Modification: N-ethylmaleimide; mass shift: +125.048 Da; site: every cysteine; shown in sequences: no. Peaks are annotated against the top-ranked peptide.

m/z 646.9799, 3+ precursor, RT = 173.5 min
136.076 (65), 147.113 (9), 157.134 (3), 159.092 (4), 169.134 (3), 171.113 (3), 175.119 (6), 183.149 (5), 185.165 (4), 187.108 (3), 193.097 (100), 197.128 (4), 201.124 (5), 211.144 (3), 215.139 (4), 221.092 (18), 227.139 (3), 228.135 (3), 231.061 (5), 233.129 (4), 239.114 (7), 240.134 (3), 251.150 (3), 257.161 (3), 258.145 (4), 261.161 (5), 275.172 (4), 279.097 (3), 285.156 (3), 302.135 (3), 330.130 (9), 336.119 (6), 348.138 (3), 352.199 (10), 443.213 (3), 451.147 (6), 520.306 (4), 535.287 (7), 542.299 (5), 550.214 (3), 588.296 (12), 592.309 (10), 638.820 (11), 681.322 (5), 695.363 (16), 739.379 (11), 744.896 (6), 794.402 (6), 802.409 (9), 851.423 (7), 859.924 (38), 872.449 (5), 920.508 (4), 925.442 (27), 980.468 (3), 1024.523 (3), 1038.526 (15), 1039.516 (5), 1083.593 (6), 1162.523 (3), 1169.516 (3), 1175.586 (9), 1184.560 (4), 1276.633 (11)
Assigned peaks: {"y(1)": 147.113, "y(2)": 275.172, "y(4)": 535.287, "y(5)": 592.309, "y(6)": 739.379, "y(8)": 925.442, "y(9)": 1038.526, "y(10)": 1175.586, "y(10)^2+": 588.296, "y(11)": 1276.633, "y(11)^2+": 638.820, "y(12)^2+": 695.363, "y(13)^2+": 744.896, "y(14)^2+": 802.409, "y(15)^2+": 859.924, "b(2)": 221.092, "b(3)": 336.119, "b(4)": 451.147, "b(5)": 550.214, "y(2)-H2O": 257.161, "y(2)-NH3": 258.145, "a(2)": 193.097, "internal LG": 171.113, "internal IT-H2O": 197.128, "internal IT": 215.139, "internal DD": 231.061, "internal TH": 239.114, "internal HL": 251.150, "internal YD": 279.097, "internal DDV": 330.130, "internal ITH": 352.199, "internal DDVI": 443.213, "immonium Y": 136.076}
Plausible peptides:
- GYDDVITHLGEFGPYQK | 0.99
Formula: C89H127N21O28
Precursor error: +1.0 ppm
Matched intensity: 78%
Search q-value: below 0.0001
Source protein: Organic cation transporter protein (Orct, Q9VCA2)
Stretches of unproven order: G1-Y2, G10-E11, P14-Y15

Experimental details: Organism(s): Drosophila melanogaster. Sample conditions: strain: S2R+; material: cells; genotype: control knockdown (lacZ dsRNA). The digesting enzyme was trypsin. The mass spectrometer used was Q Exactive Plus, with HCD as the fragmentation method.